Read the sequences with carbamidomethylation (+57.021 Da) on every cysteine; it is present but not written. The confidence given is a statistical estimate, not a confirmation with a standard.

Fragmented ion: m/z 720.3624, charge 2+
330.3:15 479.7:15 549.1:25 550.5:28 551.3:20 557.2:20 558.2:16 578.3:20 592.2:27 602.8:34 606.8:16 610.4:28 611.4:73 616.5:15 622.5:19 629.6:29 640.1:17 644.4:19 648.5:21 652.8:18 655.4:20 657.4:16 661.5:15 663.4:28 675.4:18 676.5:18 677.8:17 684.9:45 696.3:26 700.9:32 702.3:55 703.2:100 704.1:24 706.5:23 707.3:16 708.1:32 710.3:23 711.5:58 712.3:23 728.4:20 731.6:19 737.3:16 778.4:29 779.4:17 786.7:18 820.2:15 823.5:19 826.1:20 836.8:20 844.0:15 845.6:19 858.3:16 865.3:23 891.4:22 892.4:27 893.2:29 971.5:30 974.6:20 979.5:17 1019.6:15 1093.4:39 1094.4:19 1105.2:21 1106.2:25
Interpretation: AFQDSIDIFVER, 99%
Matched intensity: 24%
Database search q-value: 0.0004
Measured neutral mass: 1438.710 Da
Peak annotations:
mz,ion
549.1,b5
550.5,y4
611.4,y10²⁺
663.4,y5
684.9,y11²⁺
711.5,precursor-H2O²⁺
778.4,y6
779.4,y6 M+1
891.4,y7
1093.4,y9
1094.4,y9 M+1

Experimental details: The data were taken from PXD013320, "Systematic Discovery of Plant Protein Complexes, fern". The sample under study is from Ceratopteris richardii. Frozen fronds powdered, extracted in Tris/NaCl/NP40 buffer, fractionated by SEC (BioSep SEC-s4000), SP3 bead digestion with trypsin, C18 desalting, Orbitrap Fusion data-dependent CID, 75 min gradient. Conditions of this sample: run type: fraction series; material: frond extract; extract: native extract, size exclusion chromatography. Cleaved with trypsin. The experiment used Orbitrap Fusion as its mass spectrometer. Fragment tolerance: 0.5 m/z.